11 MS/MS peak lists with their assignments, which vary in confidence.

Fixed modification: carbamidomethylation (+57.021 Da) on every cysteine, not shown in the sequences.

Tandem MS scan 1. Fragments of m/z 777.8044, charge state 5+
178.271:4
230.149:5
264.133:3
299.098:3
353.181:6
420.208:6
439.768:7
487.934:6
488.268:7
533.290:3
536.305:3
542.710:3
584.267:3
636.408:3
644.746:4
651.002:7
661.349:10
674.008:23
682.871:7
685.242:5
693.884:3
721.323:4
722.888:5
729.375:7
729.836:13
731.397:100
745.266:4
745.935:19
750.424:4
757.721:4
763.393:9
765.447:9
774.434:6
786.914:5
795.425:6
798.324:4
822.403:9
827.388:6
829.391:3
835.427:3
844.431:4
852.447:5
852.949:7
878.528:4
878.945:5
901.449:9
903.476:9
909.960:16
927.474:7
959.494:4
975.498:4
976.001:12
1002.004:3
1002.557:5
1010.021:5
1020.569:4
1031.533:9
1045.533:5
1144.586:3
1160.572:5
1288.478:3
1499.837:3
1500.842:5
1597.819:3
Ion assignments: no assignments
Candidate: unknown
Measured neutral mass: 3883.986 Da

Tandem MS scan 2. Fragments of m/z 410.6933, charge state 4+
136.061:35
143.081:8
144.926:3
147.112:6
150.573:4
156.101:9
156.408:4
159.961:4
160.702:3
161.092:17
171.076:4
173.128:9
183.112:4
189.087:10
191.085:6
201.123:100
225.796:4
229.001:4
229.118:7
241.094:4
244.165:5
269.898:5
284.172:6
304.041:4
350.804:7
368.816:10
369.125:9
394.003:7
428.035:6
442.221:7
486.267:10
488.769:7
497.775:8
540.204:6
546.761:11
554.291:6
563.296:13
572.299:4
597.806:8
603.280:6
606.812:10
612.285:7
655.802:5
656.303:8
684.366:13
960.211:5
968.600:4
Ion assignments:
- 147.11: y1
- 284.17: y2
- 486.27: y4
- 684.37: y6
- 546.76: y9^2
- 612.29: y10^2
- 655.80: y11^2
- 229.12: b2
- 497.78: y9-98^2
- 563.30: y10-98^2
- 603.28: y10-18^2
- 606.81: y11-98^2
- 201.12: a2
- 161.09: int TS-28
- 171.08: int TS-18
- 189.09: int TS
- 540.20: int MART(ph)
- 656.30: y11^2+i
Candidate: DITSMART(ph)PTTTHK (confidence 0.95)
Modifications: phosphorylation on T8
Monoisotopic mass: 1638.7437 Da
Intensity explained: 56%
Cleavages seen: 8 of 13
Measured neutral mass: 1638.744 Da

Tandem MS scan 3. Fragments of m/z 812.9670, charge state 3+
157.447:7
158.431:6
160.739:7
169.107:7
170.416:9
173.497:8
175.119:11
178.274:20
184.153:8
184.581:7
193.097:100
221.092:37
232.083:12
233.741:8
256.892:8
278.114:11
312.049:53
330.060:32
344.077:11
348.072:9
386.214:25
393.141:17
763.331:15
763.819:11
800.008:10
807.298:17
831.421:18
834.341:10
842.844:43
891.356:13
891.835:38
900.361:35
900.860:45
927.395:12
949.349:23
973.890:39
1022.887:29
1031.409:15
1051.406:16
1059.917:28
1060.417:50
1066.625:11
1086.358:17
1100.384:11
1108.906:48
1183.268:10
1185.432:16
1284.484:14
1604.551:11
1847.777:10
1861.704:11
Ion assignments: no assignments
Candidate: no peptide assigned
Measured neutral mass: 2435.879 Da

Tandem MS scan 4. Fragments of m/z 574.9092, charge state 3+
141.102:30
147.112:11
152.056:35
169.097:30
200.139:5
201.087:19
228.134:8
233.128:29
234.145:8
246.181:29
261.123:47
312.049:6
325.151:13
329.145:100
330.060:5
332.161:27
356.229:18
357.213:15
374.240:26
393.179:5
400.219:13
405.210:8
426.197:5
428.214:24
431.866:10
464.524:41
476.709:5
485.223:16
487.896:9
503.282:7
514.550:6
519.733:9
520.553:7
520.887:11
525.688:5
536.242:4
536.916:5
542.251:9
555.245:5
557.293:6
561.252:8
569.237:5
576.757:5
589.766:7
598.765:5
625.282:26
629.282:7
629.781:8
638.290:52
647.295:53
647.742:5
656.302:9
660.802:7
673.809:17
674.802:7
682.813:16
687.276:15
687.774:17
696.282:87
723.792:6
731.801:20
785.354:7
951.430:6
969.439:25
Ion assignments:
- 147.11: y1
- 234.15: y2
- 405.21: y4
- 785.35: y7
- 393.18: y7^2
- 969.44: y9
- 485.22: y9^2
- 696.28: y13^2
- 464.52: y13^3
- 731.80: y14^2
- 520.55: y15^3
- 261.12: b2
- 332.16: b3
- 951.43: y9-18
- 476.71: y9-17^2
- 519.73: y10-98^2
- 598.77: y12-98^2
- 647.30: y13-98^2
- 687.28: y13-18^2
- 687.77: y13-17^2
- 682.81: y14-98^2
- 656.30: b7-98
- 233.13: a2
- 542.25: precursor-98^3
- 569.24: precursor-17^3
- 141.10: int PA-28
- 169.10: int PA
- 520.89: y15^3+i
Candidate: YPAPGTS(ph)PSHNEGNSK (confidence 0.95)
Modifications: phosphorylation on S7
Monoisotopic mass: 1721.7046 Da
Intensity explained: 51%
Cleavages seen: 8 of 15
Measured neutral mass: 1721.706 Da

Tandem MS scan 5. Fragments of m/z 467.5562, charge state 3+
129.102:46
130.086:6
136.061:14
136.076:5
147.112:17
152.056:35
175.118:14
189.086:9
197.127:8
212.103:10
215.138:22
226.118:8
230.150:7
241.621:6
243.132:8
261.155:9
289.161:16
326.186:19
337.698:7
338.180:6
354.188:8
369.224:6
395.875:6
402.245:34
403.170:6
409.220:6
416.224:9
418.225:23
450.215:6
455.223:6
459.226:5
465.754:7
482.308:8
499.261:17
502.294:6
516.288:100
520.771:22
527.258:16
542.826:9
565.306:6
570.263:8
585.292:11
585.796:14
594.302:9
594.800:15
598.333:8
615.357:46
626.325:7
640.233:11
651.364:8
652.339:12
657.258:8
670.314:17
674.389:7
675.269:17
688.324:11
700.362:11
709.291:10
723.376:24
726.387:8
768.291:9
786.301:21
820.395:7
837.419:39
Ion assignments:
- 175.12: y1
- 289.16: y2
- 402.25: y3
- 516.29: y4
- 615.36: y5
- 230.15: b2
- 786.30: b7
- 499.26: y4-17
- 598.33: y5-17
- 726.39: y6-17
- 640.23: b6-18
- 688.32: b7-98
- 768.29: b7-18
Candidate: KTS(ph)SSSQVNLNR (confidence 0.35); or KTSS(ph)SSQVNLNR (confidence 0.35); or KTSSS(ph)SQVNLNR (confidence 0.20)
Localization is not certain.
Measured neutral mass: 1399.647 Da

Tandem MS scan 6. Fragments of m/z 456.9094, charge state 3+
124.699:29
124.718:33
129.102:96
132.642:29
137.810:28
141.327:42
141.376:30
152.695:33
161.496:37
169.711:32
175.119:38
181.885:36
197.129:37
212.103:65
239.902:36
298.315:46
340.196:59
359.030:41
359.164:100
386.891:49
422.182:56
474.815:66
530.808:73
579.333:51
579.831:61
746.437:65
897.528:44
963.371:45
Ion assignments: no assignments
Candidate: not identified
Measured neutral mass: 1367.706 Da

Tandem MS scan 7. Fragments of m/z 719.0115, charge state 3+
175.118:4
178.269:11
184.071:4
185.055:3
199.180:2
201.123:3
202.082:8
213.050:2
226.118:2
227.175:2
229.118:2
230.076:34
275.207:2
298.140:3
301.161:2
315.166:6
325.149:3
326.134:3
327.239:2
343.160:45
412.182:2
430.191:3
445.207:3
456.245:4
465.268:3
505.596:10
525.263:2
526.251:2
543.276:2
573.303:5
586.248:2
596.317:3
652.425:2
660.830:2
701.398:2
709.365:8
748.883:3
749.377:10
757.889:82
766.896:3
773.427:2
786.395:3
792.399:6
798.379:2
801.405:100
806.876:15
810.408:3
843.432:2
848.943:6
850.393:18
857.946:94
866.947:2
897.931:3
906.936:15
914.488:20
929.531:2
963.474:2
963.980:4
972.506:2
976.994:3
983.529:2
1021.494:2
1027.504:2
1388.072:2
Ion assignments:
- 175.12: y1
- 1027.50: y8
- 806.88: y13^2
- 850.39: y14^2
- 906.94: y15^2
- 963.47: y16^2
- 230.08: b2
- 343.16: b3
- 456.25: b4
- 543.28: b5
- 301.16: y3-98
- 773.43: y7-98
- 929.53: y8-98
- 465.27: y8-98^2
- 596.32: y10-98^2
- 660.83: y11-98^2
- 709.37: y12-98^2
- 757.89: y13-98^2
- 801.41: y14-98^2
- 857.95: y15-98^2
- 897.93: y15-18^2
- 914.49: y16-98^2
- 213.05: b2-17
- 325.15: b3-18
- 326.13: b3-17
- 525.26: b5-18
- 526.25: b5-17
- 202.08: a2
- 315.17: a3
- 199.18: int IL-28
- 201.12: int LS
- 227.18: int IL
- 229.12: int DI
- 586.25: int PPEFD
- 963.98: y16^2+i
Candidate: NDILSPPEFDRYPLVGS(ph)R (confidence 0.99)
Modifications: phosphorylation on S17
Monoisotopic mass: 2154.0147 Da
Intensity explained: 83%
Cleavages seen: 6 of 17
Measured neutral mass: 2154.013 Da

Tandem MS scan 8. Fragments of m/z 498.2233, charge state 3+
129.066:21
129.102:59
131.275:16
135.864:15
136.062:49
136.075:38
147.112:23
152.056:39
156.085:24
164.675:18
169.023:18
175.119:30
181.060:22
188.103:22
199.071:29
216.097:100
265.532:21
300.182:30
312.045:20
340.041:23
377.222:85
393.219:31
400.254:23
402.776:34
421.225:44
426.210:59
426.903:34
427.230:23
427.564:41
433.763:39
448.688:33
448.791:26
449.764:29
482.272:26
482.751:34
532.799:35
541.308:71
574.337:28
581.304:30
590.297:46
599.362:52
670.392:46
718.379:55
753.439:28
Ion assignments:
- 175.12: y1
- 216.10: b2
- 599.36: y6-98
- 300.18: y6-98^2
- 670.39: y7-98
- 426.21: y8-98^2
- 482.75: y9-98^2
- 590.30: y11-98^2
- 199.07: b2-17
- 188.10: a2
Candidate: TNTNLT(ph)AGS(ph)LKGR (confidence 0.98)
Modifications: phosphorylation on T6 and phosphorylation on S9
Monoisotopic mass: 1491.6484 Da
Intensity explained: 29%
Cleavages seen: 2 of 12
Measured neutral mass: 1491.648 Da

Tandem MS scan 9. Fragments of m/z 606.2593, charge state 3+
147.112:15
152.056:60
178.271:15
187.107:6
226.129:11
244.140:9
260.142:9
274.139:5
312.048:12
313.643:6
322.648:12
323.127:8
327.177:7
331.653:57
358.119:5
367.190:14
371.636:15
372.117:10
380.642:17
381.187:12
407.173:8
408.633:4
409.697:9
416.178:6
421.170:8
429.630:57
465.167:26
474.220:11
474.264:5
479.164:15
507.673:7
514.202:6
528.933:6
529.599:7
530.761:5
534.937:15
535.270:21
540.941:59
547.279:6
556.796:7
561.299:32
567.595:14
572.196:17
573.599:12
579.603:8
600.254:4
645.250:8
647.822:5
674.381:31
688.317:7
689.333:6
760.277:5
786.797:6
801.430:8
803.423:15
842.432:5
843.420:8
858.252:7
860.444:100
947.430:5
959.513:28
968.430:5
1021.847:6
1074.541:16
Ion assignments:
- 147.11: y1
- 474.26: y4
- 561.30: y5
- 674.38: y6
- 803.42: y7
- 860.44: y8
- 959.51: y9
- 1074.54: y10
- 244.14: b2
- 372.12: b5^2
- 858.25: b6
- 429.63: b6^2
- 479.16: b7^2
- 507.67: b8^2
- 572.20: b9^2
- 842.43: y8-18
- 843.42: y8-17
- 647.82: y12-98^2
- 226.13: b2-18
- 327.18: b3-98
- 645.25: b5-98
- 323.13: b5-98^2
- 760.28: b6-98
- 380.64: b6-98^2
- 573.60: precursor-98^3
- 600.25: precursor-18^3
Candidate: RST(ph)T(ph)HDVGEISNNVK (confidence 0.50); or RS(ph)TT(ph)HDVGEISNNVK (confidence 0.40)
Localization is not certain.
Measured neutral mass: 1815.756 Da

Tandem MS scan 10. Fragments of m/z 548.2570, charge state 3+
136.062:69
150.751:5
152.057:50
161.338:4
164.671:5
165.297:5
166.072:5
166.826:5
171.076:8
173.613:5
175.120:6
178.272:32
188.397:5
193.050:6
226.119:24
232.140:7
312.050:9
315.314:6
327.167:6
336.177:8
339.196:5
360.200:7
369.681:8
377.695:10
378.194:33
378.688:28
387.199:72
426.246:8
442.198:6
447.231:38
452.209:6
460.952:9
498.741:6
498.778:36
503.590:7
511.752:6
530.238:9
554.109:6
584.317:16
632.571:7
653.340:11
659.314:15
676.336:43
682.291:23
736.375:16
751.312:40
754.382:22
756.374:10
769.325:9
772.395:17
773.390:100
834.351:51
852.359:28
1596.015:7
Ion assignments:
- 175.12: y1
- 232.14: y2
- 360.20: y3
- 447.23: y4
- 676.34: y6
- 773.39: y7
- 387.20: y7^2
- 682.29: b6
- 769.33: b7
- 659.31: y6-17
- 378.19: y7-18^2
- 378.69: y7-17^2
- 426.25: b4-98
- 584.32: b6-98
- 751.31: b7-18
- 336.18: b7-98^2
- 772.40: b8-98
- 852.36: b8-18
- 226.12: int PQ
- 327.17: int TPQ
Candidate: S(ph)RISSASTPQTSQGR (confidence 0.45); or SRIS(ph)SASTPQTSQGR (confidence 0.40); or SRISS(ph)ASTPQTSQGR (confidence 0.10)
Localization is not certain.
Measured neutral mass: 1641.749 Da

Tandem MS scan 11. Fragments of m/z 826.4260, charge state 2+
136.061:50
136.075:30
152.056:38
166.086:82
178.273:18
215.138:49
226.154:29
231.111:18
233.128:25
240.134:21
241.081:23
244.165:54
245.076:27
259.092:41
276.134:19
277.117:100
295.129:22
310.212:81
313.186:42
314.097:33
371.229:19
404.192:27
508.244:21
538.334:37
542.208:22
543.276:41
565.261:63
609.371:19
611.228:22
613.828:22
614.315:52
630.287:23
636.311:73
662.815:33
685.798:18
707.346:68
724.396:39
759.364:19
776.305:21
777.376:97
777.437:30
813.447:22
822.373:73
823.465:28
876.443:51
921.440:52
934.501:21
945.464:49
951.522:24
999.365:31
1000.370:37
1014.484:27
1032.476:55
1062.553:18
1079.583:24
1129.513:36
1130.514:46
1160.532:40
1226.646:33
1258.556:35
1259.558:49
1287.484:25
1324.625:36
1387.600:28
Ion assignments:
- 244.17: y2
- 636.31: y5
- 707.35: y6
- 822.37: y7
- 921.44: y8
- 1324.63: y11
- 662.82: y11^2
- 215.14: b2
- 226.15: y2-18
- 313.19: y3-98
- 538.33: y5-98
- 609.37: y6-98
- 724.40: y7-98
- 823.47: y8-98
- 951.52: y9-98
- 1032.48: y9-17
- 1079.58: y10-98
- 1160.53: y10-17
- 1226.65: y11-98
- 613.83: y11-98^2
- 310.21: b3-18
- 813.45: b7-17
- 777.44: precursor-98^2
- 404.19: int FQQ
Candidate: LTIFQQVDAPKS(ph)PK (confidence 0.99)
Modifications: phosphorylation on S12
Monoisotopic mass: 1650.8382 Da
Intensity explained: 41%
Cleavages seen: 7 of 13
Measured neutral mass: 1650.837 Da

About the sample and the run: Organisms in this study: Saccharomyces cerevisiae and Homo sapiens. Spectra were acquired on Orbitrap Fusion Lumos.